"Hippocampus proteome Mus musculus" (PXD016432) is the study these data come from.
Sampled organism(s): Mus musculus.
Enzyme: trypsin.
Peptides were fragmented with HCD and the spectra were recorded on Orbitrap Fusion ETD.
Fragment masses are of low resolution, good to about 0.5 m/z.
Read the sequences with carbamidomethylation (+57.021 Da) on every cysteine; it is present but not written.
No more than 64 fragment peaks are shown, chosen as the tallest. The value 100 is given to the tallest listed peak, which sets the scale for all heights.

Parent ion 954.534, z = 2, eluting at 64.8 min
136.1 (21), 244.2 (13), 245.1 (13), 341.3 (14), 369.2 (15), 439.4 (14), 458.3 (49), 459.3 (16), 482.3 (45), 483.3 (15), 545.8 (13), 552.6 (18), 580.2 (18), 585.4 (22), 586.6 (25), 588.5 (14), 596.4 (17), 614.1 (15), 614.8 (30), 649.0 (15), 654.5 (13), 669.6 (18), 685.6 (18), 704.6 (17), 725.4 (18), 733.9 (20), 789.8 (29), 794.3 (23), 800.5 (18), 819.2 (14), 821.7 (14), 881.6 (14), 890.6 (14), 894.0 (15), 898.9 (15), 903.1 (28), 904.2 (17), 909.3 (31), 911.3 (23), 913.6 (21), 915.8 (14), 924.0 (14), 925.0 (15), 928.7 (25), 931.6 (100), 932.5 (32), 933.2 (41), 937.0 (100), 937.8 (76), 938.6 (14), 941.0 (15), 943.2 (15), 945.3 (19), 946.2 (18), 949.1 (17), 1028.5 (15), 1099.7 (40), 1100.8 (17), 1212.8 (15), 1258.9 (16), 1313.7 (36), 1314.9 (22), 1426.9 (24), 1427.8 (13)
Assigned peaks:
* 458.3 = y4
* 482.3 = b5
* 1099.7 = y10
* 1313.7 = y12
* 1426.9 = y13
* 913.6 = y8
* 800.5 = y7
* 1100.8 = y10 iso1
* 459.3 = y4 iso1
* 1212.8 = y11
* 369.2 = b4
* 483.3 = b5 iso1
* 1028.5 = y9
* 341.3 = a4
* 244.2 = y2-H2O
* 1427.8 = y13 iso1
Possible peptides: {"(carb)-GGPNIITLADIVKDPVSR": "more likely than not"}